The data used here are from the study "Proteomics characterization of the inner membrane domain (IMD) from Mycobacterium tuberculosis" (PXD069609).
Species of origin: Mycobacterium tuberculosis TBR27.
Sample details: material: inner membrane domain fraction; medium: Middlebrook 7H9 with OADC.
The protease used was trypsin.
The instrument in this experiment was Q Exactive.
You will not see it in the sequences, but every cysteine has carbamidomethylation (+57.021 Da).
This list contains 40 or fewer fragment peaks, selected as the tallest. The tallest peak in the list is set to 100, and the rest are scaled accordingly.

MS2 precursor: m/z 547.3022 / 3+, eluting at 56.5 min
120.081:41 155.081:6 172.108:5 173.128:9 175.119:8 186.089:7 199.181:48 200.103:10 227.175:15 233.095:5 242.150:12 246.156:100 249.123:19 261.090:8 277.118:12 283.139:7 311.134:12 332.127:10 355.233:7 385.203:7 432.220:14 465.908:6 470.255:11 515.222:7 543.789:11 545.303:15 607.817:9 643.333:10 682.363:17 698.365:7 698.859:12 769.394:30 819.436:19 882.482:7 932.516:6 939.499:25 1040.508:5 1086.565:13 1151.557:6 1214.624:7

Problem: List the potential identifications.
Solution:
1. ILQAGAFGLSHIADAR (confidence 99%)

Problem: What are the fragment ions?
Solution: 246.156 y2; 199.181 a2; 120.081 immonium F; 769.394 y7; 939.499 y9; 682.363 y6; 545.303 y5; 227.175 b2; 432.220 y4; 1086.565 y10; 242.150 int(LQ); 543.789 y10^2+; 470.255 y9^2+; 200.103 int(QA); 643.333 y13^2+; 607.817 y12^2+; 175.119 y1; 882.482 y8; 385.203 y7^2+; 355.233 b3; 1214.624 y12; 698.365 y14-H2O^2+; 172.108 int(QA-CO)

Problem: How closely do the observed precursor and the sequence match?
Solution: The theoretical m/z is 547.3020, which gives an error of +0.4 ppm.

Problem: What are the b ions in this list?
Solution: b2 and b3.